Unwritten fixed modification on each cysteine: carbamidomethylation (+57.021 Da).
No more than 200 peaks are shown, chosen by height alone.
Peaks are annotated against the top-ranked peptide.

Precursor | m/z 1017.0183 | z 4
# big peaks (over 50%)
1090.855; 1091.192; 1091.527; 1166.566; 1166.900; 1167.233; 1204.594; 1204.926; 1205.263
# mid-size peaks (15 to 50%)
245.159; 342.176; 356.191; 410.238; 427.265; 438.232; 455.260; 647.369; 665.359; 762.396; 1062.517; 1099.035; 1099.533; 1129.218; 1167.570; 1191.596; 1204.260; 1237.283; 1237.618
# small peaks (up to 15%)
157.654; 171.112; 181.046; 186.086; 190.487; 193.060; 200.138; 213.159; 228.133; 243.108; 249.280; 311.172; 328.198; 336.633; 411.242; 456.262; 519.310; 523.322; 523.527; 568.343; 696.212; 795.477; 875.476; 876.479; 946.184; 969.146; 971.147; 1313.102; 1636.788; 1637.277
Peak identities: 519.310: y(5) | 647.369: y(6) +Q | 762.396: y(7) +D | 875.476: y(8) +I | 1099.035: y(21)^2 | 1090.855: y(32)^3 | 1166.566: y(34)^3 +NL | 1204.260: y(35)^3 +L | 1237.283: y(36)^3 +V | 171.112: b(2) +LG | 228.133: b(3) +G | 356.191: b(4) +Q | 455.260: b(5) +V | 568.343: b(6) +L | 438.232: b(5)-17 | 665.359: b(7)-17 | 200.138: a(3) | 328.198: a(4) | 427.265: a(5) | 186.086: int. GQ | 213.159: int. VL | 243.108: int. GGQ | 342.176: int. GGQV | 456.262: b(5) iso1 | 876.479: y(8) iso1 | 1091.192: y(32)^3 iso1 | 1091.527: y(32)^3 iso2 | 1099.533: y(21)^2 iso1 | 1166.900: y(34)^3 iso1 | 1167.233: y(34)^3 iso2 | 1167.570: y(34)^3 iso3 | 1204.594: y(35)^3 iso1 | 1204.926: y(35)^3 iso2 | 1205.263: y(35)^3 iso3 | 1237.618: y(36)^3 iso1
Plausible peptides:
#1 LGGQVLNLSGTDDASKQALADASERYTAAASQIDQATTVK (strong)
Formula: C170H282N50O65
Precursor mass error: +3.5 ppm
Explained intensity: 79%
Bond coverage: 11 of 39
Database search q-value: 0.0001
Taxon: Mycolicibacterium smegmatis
Neutral mass: 4064.044 Da

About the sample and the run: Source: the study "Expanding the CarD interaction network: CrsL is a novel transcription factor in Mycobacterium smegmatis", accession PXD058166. The material is from Mycolicibacterium smegmatis. FLAG pull-downs were used to find interaction partners of the essential transcription factor CarD and of ApeB in Mycobacterium smegmatis. Eluates from CarD-FLAG, ApeB-FLAG and untagged wild-type strains were analysed at exponential and stationary growth phase, one run each. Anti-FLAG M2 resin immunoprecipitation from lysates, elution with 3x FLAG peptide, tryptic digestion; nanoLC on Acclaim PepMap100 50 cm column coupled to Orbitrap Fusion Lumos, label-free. Experimental condition: material: cells; genotype: ApeB-FLAG; treatment: anhydrotetracycline induction; dose: 10 ng/mL anhydrotetracycline; time: stationary phase (24 h); medium: Middlebrook 7H9 with 0.2% glycerol and 0.05% Tween 80; extract: anti-FLAG immunoprecipitation eluate. Digestion enzyme: trypsin. The peptide ions were fragmented by HCD; the mass spectrometer was Orbitrap Fusion Lumos.